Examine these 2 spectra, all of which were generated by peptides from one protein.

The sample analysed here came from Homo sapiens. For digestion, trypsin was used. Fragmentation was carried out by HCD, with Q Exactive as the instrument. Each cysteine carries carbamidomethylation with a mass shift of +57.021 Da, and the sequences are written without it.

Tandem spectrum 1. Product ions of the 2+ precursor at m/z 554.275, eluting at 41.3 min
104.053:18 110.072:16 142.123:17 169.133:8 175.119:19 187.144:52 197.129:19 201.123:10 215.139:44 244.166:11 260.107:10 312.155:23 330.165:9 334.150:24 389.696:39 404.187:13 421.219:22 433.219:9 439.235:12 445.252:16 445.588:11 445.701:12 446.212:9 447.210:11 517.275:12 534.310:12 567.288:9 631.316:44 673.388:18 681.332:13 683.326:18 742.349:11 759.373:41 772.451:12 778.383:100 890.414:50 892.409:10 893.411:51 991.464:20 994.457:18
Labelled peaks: {"175.119": "y1", "567.288": "y5", "681.332": "y6", "778.383": "y7", "389.696": "y7++", "893.411": "y8", "447.210": "y8++", "994.457": "y9", "215.139": "b2", "330.165": "b3", "197.129": "b2-H2O", "312.155": "b3-H2O", "187.144": "a2"}
Proposed peptides:
1) LTDPNSAFSR 99%
Likely interfering peptide: ITMQNLNDR/2 at m/z 552.78, with y3 404.187, y4 517.275, y5 631.316, y6 759.373, y7 890.414, y8 991.464

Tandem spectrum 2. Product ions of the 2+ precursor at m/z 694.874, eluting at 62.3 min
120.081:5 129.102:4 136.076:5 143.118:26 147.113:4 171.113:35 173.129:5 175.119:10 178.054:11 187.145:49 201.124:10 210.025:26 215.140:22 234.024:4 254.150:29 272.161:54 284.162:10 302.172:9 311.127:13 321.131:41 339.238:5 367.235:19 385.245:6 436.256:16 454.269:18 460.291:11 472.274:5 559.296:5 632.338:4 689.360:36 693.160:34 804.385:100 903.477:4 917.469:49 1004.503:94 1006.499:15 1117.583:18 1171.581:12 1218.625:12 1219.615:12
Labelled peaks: {"175.119": "y1", "460.291": "y4", "632.338": "y6", "689.360": "y7", "804.385": "y8", "917.469": "y9", "1004.503": "y10", "1117.583": "y11", "559.296": "y11++", "1218.625": "y12", "171.113": "b2", "272.161": "b3", "385.245": "b4", "472.274": "b5", "254.150": "b3-H2O", "367.235": "b4-H2O", "454.269": "b5-H2O", "143.118": "a2", "173.129": "VT-CO internal", "187.145": "TL-CO internal", "201.124": "VT internal", "215.140": "TL internal", "284.162": "TLS-H2O internal", "302.172": "TLS internal"}
Proposed peptides:
1) AVTLSLDGGDTAIR 99%

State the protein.
Mucin-5B (MUC5B, Q9HC84).